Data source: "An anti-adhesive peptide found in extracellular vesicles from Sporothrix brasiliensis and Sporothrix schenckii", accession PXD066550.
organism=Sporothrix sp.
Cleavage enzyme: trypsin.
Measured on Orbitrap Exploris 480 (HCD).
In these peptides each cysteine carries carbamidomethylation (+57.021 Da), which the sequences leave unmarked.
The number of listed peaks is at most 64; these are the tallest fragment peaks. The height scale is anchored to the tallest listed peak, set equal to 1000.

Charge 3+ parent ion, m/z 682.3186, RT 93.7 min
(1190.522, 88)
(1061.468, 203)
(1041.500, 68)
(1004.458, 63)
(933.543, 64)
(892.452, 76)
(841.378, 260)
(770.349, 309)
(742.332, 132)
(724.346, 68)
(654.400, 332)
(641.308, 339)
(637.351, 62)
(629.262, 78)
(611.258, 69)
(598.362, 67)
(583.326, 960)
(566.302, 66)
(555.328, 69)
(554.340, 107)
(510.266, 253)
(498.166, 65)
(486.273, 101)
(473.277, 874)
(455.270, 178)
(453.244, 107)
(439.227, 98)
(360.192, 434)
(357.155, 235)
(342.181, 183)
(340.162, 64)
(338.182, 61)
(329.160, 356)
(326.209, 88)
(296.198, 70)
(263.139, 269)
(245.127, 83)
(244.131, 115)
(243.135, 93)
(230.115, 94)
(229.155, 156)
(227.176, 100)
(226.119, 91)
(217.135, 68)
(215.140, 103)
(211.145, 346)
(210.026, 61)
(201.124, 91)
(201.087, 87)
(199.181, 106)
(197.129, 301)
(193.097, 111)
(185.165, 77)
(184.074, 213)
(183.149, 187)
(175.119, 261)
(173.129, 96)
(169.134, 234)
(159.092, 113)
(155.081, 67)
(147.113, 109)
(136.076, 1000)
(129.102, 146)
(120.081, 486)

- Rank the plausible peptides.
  {"MGPDDILLEGYAEMATYR": "confident, 99%"}

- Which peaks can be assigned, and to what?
  - 136.076: immonium Y
- 175.119: y1
- 338.182: y2
- 439.227: y3
- 498.166: b5-H2O
- 510.266: y4
- 611.258: b6-H2O
- 629.262: b6
- 641.308: y5
- 724.346: b7-H2O
- 742.332: b7
- 770.349: y6
- 841.378: y7
- 1004.458: y8
- 1041.500: b10
- 1061.468: y9
- 1190.522: y10

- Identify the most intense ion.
  Ion: immonium Y. m/z: 136.076. Corresponds to the immonium ion of tyrosine.

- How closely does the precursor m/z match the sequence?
  We calculate m/z 682.3167, so the error is +2.8 ppm.

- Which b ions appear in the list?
  b6, b7 and b10.